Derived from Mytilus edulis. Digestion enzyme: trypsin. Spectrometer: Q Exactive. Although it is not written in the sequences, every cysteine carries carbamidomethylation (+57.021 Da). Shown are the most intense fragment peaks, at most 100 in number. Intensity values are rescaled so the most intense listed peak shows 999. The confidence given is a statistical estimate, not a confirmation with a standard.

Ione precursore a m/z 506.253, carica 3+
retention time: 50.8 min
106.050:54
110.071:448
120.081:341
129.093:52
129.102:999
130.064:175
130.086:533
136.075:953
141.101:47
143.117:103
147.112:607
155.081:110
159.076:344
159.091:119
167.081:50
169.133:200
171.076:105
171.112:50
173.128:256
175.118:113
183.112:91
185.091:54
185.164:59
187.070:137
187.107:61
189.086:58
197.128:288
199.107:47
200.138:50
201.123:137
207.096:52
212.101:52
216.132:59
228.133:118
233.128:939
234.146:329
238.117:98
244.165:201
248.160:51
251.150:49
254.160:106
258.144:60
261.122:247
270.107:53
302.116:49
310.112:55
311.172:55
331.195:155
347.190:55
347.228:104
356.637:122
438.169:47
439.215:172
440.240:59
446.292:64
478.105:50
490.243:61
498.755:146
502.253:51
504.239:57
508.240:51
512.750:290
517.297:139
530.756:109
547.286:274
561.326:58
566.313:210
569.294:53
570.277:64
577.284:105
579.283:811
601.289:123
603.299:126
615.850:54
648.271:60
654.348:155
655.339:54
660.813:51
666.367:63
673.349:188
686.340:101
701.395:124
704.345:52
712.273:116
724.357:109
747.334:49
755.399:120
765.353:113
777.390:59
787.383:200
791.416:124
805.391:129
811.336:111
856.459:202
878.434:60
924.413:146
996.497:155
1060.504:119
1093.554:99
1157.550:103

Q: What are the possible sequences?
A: VPYPGM[+15.9949]TGHDVLSK
Assignment confidence: 99%

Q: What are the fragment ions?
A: 129.102: y1-H2O, 136.075: immonium Y, 579.283: y11++, 147.112: y1, 130.086: y1-NH3, 110.071: immonium H, 234.146: y2, 197.128: b2, 547.286: y11-CH4SO++, 856.459: y8, 169.133: a2, 498.755: y10-CH4SO++, 755.399: y7, 1060.504: y10, 530.756: y10++, 347.228: y3, 1157.550: y11, 1093.554: y11-CH4SO, 570.277: y11-H2O++, 446.292: y4, 216.132: y2-H2O, 561.326: y5, 310.112: int(GHD), 502.253: y9++, 660.813: y12++, 302.116: int(PGM[+15.9949])

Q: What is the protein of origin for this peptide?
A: Tyrosine-protein kinase (MEDL_53516, A0A8S3U615), residues 545 to 558.